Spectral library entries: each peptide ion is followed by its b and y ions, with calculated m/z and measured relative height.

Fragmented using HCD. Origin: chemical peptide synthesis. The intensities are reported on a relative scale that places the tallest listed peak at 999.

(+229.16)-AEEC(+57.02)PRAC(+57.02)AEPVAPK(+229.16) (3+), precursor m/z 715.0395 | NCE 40
237.168 40 y2^2
301.207 100 b1
370.747 20 y5^2
376.276 280 y1
430.250 130 b2
473.328 999 y2
486.742 70 b6^2
522.261 20 b7^2
544.366 320 y3
559.292 180 b3
602.276 40 b8^2
637.795 50 b9^2
643.434 50 y4
702.316 270 b10^2
712.898 40 y11^2
719.323 330 b4
740.487 270 y5
750.842 170 b11^2
792.913 60 y12^2
800.376 160 b12^2
816.376 20 b5
835.895 110 b13^2
857.434 50 y13^2
869.529 20 y6
884.421 10 b14^2
921.956 20 y14^2
972.477 20 b6
1100.597 10 y8
1171.634 20 y9
1203.545 10 b8
1274.582 20 b9
1403.625 70 b10
1599.746 30 b12
1670.783 50 b13

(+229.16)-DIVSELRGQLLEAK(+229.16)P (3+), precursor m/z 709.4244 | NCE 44
116.071 80 y1
345.197 999 b1
458.281 440 b2
473.328 210 y2
521.808 40 b7^2
544.366 210 y3
550.319 40 b8^2
557.350 400 b3
614.348 90 b9^2
644.382 250 b4
670.890 50 b10^2
673.408 140 y4
677.424 220 y10^2
727.432 100 b11^2
773.424 480 b5
785.462 30 y12^2
786.492 140 y5
791.954 150 b12^2
827.472 80 b13^2
834.996 20 y13^2
886.508 130 b6
891.538 60 y14^2
1099.631 30 b8
1582.900 30 b12

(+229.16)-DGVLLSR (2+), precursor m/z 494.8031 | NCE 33
175.119 729 y1
262.151 70 y2
345.197 330 b1
375.235 50 y3
402.219 100 b2
488.319 70 y4
501.287 659 b3
587.388 40 y5
614.371 999 b4
644.409 659 y6
727.455 599 b5
814.487 290 b6

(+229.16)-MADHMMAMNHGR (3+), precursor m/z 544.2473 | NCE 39
175.119 90 y1
232.140 60 y2
342.670 569 b4^2
361.211 40 b1
369.199 60 y3
408.191 100 b5^2
408.684 50 y7^2
432.248 70 b2
473.711 40 b6^2
474.204 20 y8^2
483.242 90 y4
509.230 30 b7^2
547.275 999 b3
614.283 130 y5
684.334 260 b4
685.320 320 y6
815.374 10 b5
816.360 300 y7
947.401 90 y8

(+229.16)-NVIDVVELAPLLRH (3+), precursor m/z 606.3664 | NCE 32
156.077 40 y1
312.178 20 y2
318.203 300 y5^2
353.722 80 y6^2
410.264 20 y7^2
425.262 50 y3
443.282 70 b2
474.785 20 y8^2
524.319 10 y9^2
538.346 50 y4
556.366 60 b3
635.399 999 y5
671.393 430 b4
706.436 330 y6
770.461 549 b5
819.520 170 y7
831.511 30 b13^2
869.529 170 b6
948.562 170 y8
998.572 330 b7
1047.631 30 y9
1111.656 30 b8
1182.693 30 b9

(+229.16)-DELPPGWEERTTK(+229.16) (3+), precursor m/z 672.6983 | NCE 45
345.197 729 b1
367.740 60 y4^2
376.276 270 y1
432.261 70 y5^2
474.240 999 b2
477.323 140 y2
578.371 140 y3
587.324 430 b3
618.333 10 y8^2
666.859 30 y9^2
684.377 50 b4
715.385 60 y10^2
734.472 10 y4
838.451 40 b6
863.515 10 y5
1332.711 30 y9
1429.764 20 y10

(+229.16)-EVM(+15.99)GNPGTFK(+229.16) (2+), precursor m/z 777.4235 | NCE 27
359.213 999 b1
376.276 789 y1
458.281 849 b2
523.344 430 y2
598.321 210 y9^2
605.317 420 b3
624.392 150 y3
662.338 170 b4
892.509 130 y6
949.530 380 y7
1031.503 130 b8
1096.566 260 y8
1178.571 160 b9
1195.634 290 y9

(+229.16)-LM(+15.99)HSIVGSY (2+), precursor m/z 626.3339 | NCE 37
182.081 210 y1
269.113 130 y2
326.135 20 y3
343.254 80 b1
357.694 999 b4^2
414.236 80 b5^2
463.770 20 b6^2
490.290 230 b2
492.281 10 b7^2
627.349 180 b3
714.381 250 b4
827.465 60 b5
926.533 10 b6
983.555 10 b7

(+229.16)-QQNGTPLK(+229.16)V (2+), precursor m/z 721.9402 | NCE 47
358.229 999 b1
475.344 390 y2
486.287 430 b2
588.428 70 y3
600.330 320 b3
657.352 370 b4
685.481 579 y4
758.399 290 b5
786.529 30 y5
843.550 50 y6
957.593 30 y7
968.536 60 b7

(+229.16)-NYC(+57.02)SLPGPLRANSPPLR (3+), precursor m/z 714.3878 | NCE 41
175.119 999 y1
288.203 30 y2
344.213 360 b1
385.256 60 y3
482.309 270 y4
507.276 240 b2
569.341 100 y5
589.344 30 y11^2
637.870 150 y12^2
667.307 260 b3
683.383 120 y6
786.911 120 b12^2
817.943 50 y15^2
830.427 180 b13^2
867.423 240 b5
899.475 70 y16^2
984.022 30 b16^2
1021.497 50 b7
1274.733 40 y12

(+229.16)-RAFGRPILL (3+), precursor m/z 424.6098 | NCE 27
132.102 999 y1
193.639 437 b1^2
229.158 187 b2^2
245.186 625 y2
302.692 62 b3^2
409.253 500 b5^2
455.323 125 y4
457.780 187 b6^2
514.322 187 b7^2
570.864 312 b8^2
668.445 125 y6
815.514 187 y7
886.551 125 y8

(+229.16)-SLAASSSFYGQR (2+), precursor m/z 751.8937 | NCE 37
175.119 909 y1
303.178 80 y2
317.202 999 b1
360.199 150 y3
430.286 659 b2
501.323 729 b3
523.262 150 y4
572.361 519 b4
659.393 320 b5
670.331 110 y5
746.425 250 b6
757.363 130 y6
833.457 579 b7
844.395 160 y7
931.427 270 y8
980.525 310 b8
1002.464 380 y9
1073.501 509 y10
1143.588 140 b9
1186.585 350 y11
1200.610 90 b10
1328.668 220 b11